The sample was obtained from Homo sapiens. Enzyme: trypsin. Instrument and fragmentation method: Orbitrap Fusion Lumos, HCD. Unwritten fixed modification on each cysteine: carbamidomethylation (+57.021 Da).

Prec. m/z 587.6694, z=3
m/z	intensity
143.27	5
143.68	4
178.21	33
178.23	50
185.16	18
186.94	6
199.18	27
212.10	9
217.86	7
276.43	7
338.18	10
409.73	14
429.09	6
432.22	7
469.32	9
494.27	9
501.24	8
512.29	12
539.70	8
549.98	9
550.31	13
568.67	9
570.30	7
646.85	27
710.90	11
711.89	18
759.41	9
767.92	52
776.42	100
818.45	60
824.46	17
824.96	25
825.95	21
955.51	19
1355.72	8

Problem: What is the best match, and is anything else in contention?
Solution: ILK(gg)SLHHPNIVGYR, probability 99%

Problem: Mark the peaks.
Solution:
a2 199.18
PN internal 212.10
y2 338.18
y7^2+ 409.73
b3 469.32
y4 494.27
y13^3+ 549.98
y13^3+ isotope 550.31
y11^2+ 646.85
y12^2+ 767.92
y7 818.45
y13^2+ 824.46
y13^2+ isotope 824.96
y8 955.51